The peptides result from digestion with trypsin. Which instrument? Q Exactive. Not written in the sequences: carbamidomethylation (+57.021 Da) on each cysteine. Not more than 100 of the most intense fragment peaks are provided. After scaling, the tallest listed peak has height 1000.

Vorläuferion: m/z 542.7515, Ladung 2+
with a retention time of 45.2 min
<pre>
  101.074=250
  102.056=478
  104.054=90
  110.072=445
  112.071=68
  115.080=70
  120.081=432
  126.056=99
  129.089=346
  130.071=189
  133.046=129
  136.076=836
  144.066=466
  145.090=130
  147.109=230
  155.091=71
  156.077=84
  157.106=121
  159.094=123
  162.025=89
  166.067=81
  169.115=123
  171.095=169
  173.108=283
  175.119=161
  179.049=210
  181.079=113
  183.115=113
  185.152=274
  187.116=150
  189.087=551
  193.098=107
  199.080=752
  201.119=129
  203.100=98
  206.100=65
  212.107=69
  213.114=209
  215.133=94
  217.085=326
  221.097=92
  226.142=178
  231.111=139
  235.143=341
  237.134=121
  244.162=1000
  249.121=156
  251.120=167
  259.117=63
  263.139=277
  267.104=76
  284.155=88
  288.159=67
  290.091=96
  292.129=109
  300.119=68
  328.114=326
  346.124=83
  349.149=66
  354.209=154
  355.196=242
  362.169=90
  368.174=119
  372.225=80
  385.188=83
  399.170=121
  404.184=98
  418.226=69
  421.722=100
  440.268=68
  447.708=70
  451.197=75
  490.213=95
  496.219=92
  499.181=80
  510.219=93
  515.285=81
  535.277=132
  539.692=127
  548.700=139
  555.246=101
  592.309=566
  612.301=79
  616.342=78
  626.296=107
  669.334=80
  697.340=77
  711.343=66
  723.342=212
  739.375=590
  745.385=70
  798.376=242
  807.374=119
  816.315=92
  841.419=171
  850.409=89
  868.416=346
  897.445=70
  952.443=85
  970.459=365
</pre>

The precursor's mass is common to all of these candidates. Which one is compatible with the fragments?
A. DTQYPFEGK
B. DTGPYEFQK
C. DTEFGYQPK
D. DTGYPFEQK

C
Compare the matched b and y ions: 2 for A, 2 for B, 8 for C and 2 for D.

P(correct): 0.99
Peak identities: 244.16 (y2), 372.23 (y3), 535.28 (y4), 592.31 (y5), 739.38 (y6), 868.42 (y7), 217.09 (b2), 346.12 (b3), 355.20 (y3-NH3), 850.41 (y7-H2O), 952.44 (y8-NH3), 328.11 (b3-H2O), 189.09 (a2), 349.15 (internal GYQ), 496.22 (internal FGYQ), 102.06 (Imm-E), 120.08 (Imm-F), 136.08 (Imm-Y)